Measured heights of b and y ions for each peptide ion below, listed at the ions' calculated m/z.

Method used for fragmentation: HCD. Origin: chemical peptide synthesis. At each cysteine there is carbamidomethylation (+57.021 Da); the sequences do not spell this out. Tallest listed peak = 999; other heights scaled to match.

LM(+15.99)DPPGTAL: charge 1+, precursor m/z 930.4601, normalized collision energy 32
261.13 20 b2+
376.15 70 b3+
458.26 220 y5+
473.21 30 b4+
555.31 999 y6+
570.26 20 b5+
627.28 20 b6+
670.34 60 y7+
728.33 80 b7+
799.37 50 b8+

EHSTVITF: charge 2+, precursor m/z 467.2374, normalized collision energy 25
166.09 999 y1+
228.10 10 b4++
267.11 60 b2+
267.13 739 y2+
334.17 10 b6++
354.14 30 b3+
380.22 10 y3+
384.70 60 b7++
455.19 60 b4+
554.26 420 b5+
667.34 629 b6+
768.39 250 b7+

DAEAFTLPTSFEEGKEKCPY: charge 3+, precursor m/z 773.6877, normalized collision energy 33
182.08 60 y1+
187.07 579 b2+
279.13 999 y2+
316.11 599 b3+
387.15 240 b4+
439.16 190 y3+
534.22 30 b5+
567.26 40 y4+
635.27 20 b6+
643.79 20 y10++
687.31 50 y11++
696.30 40 y5+
737.83 40 y12++
786.36 579 y13++
824.40 20 y6+
842.90 80 y14++
881.42 80 y7+
893.42 50 y15++
966.96 40 y16++
1002.47 10 y17++
1010.46 40 y8+
1139.50 40 y9+
1286.57 20 y10+
1373.60 20 y11+

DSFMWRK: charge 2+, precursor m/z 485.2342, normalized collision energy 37
147.11 100 y1+
203.07 140 b2+
303.21 110 y2+
310.67 80 y4++
350.13 40 b3+
384.20 120 y5++
427.72 60 y6++
489.29 759 y3+
620.33 999 y4+
767.40 390 y5+
854.43 80 y6+

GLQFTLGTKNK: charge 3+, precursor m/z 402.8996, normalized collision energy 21
147.11 28 y1+
171.11 239 b2+
261.16 28 y2+
274.16 42 y5++
299.17 56 b3+
330.71 70 y6++
381.23 127 y7++
454.76 689 y8++
490.30 28 y4+
518.79 999 y9++
547.32 183 y5+
660.40 113 y6+
761.45 141 y7+
908.52 14 y8+

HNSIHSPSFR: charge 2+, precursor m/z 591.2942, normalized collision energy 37
175.12 789 y1+
252.11 999 b2+
339.14 250 b3+
365.69 260 y6++
452.23 210 b4+
506.27 549 y4+
593.30 490 y5+
730.36 819 y6+
843.45 370 y7+
930.48 999 y8+
1044.52 789 y9+

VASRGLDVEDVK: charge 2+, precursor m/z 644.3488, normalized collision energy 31
147.11 370 y1+
171.11 40 b2+
246.18 639 y2+
350.19 20 b7++
361.21 90 y3+
399.73 10 b8++
414.25 40 b4+
464.25 20 b9++
490.25 20 y4+
521.76 100 b10++
559.30 20 y10++
571.30 10 b11++
584.35 20 b6+
589.32 140 y5+
594.81 30 y11++
699.38 310 b7+
704.35 20 y6+
798.45 80 b8+
874.45 30 y8+
927.49 130 b9+
1042.52 999 b10+
1141.58 190 b11+

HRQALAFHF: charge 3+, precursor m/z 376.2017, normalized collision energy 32
147.59 80 b2++
166.09 360 y1+
211.62 190 b3++
247.14 350 b4++
294.17 130 b2+
303.15 400 y2+
303.68 490 b5++
339.20 709 b6++
412.73 120 b7++
422.23 60 b3+
450.21 70 y3+
481.26 20 b8++
493.26 260 b4+
495.27 30 y8++
521.25 110 y4+
606.35 230 b5+
634.33 30 y5+
677.38 999 b6+
824.45 260 b7+

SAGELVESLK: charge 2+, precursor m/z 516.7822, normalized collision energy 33
147.11 160 y1+
159.08 639 b2+
216.10 190 b3+
260.20 100 y2+
344.72 20 y6++
345.14 110 b4+
347.23 230 y3+
476.27 250 y4+
575.34 380 y5+
688.42 490 y6+
817.47 120 y7+
874.49 999 y8+
945.53 50 y9+

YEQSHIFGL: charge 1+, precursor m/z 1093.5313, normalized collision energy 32
293.11 50 b2+
421.17 90 b3+
508.20 90 b4+
586.33 160 y5+
645.26 999 b5+
673.37 80 y6+
758.35 789 b6+
801.43 50 y7+
905.42 280 b7+
930.47 40 y8+
962.44 90 b8+

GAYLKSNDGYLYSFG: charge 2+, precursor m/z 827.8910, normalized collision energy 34
129.07 40 b2+
223.11 999 y2+
292.13 609 b3+
310.14 200 y3+
405.21 180 b4+
453.72 30 b9++
473.20 50 y4+
533.31 90 b5+
535.25 40 b10++
620.34 80 b6+
734.38 40 b7+
849.41 80 b8+
906.43 290 b9+
1035.44 20 y9+
1069.49 470 b10+
1182.58 220 b11+
1432.67 20 b13+

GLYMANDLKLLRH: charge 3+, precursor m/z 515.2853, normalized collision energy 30
156.08 120 y1+
171.11 110 b2+
312.18 50 y2+
334.18 80 b3+
390.27 60 y6++
425.26 60 y3+
447.78 20 y7++
504.80 110 y8++
538.35 130 y4+
540.32 619 y9++
605.84 809 y10++
666.44 90 y5+
687.37 999 y11++
779.53 70 y6+
894.55 20 y7+
1008.59 40 y8+
1079.63 70 y9+

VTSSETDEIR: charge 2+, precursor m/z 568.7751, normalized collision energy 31
175.12 60 y1+
201.12 250 b2+
288.20 90 y2+
417.25 80 y3+
468.72 10 y8++
519.24 20 y9++
532.27 70 y4+
633.32 250 y5+
762.36 170 y6+
849.39 310 y7+
936.43 999 y8+
1037.47 260 y9+